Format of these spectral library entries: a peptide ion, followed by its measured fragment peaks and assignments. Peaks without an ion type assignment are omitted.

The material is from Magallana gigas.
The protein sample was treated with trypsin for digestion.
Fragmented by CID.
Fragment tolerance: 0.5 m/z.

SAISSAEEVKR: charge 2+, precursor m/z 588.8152
175.1 187 y1
272.3 77 b3
303.4 86 y2
402.5 138 y3
453.5 697 y8++
489.4 62 a6
510.0 999 y9++
517.4 46 b6
531.4 188 y4
532.5 45 y4 13C
545.4 123 y10++
580.0 744 precursor-H2O++
660.4 330 y5
661.5 64 y5 13C
731.5 326 y6
732.5 113 y6 13C
818.5 550 y7
819.6 140 y7 13C
887.5 51 y8-H2O
905.6 901 y8
906.6 341 y8 13C
1018.6 99 y9
Probability correct: 99%

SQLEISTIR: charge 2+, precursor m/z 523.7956
175.2 35 y1
199.1 39 b2-NH3
216.1 290 b2
288.3 30 y2
329.3 124 b3
389.3 128 y3
458.2 185 b4
476.4 349 y4
514.9 251 precursor-H2O++
553.3 55 b5-H2O
571.3 156 b5
589.5 348 y5
590.5 29 y5 13C
658.4 59 b6
718.5 497 y6
831.5 999 y7
Probability correct: 99%

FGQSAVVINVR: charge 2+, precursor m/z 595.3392
274.3 61 y2
333.2 95 b3
388.3 337 y3
420.2 53 b4
473.3 299 b5-H2O
491.2 325 b5
501.4 398 y4
502.5 89 y4 13C
572.3 213 b6-H2O
586.6 999 precursor-H2O++
672.3 80 b7-NH3
682.4 57 y6-NH3
689.4 157 b7
690.4 60 b7 13C
699.5 806 y6
700.5 330 y6 13C
770.6 160 y7
771.7 92 y7 13C
802.4 146 b8
803.4 96 b8 13C
857.6 199 y8
858.5 78 y8 13C
1015.5 60 b10
Probability correct: 99%

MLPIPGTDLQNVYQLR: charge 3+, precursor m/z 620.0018
245.0 23 b2
455.2 169 b4
456.3 20 b4 13C
574.8 29 y9++
579.4 167 y4
580.4 23 y4 13C
702.6 999 y12++
792.4 34 y6
807.4 170 y14++ or b8-H2O
825.5 37 b8
Probability correct: 99%

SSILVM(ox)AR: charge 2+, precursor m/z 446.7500
147.1 38 a2
175.2 90 y1 or b2
246.2 71 y2
270.0 212 b3-H2O
359.8 331 y6++
383.3 38 b4-H2O
393.2 381 y3
401.2 362 b4
402.2 80 b4 13C
403.4 251 y7++
437.7 847 precursor-H2O++
492.3 999 y4
493.4 57 y4 13C
500.2 184 b5
605.4 836 y5
606.3 38 y5 13C
647.3 82 b6
718.5 264 y6
Probability correct: 99%

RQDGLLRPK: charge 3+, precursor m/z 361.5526
244.3 110 y2
257.3 204 a2 or y4++
285.3 61 b2
342.3 745 y6++ or b6++
355.9 440 precursor-H2O+++
400.3 879 y3 or b3
420.5 362 b7++
457.3 999 b4
458.2 156 b4 13C
469.1 256 b8++
513.5 989 y4
514.4 177 y4 13C
570.4 379 b5
571.5 82 b5 13C
626.5 42 y5
Probability correct: 99%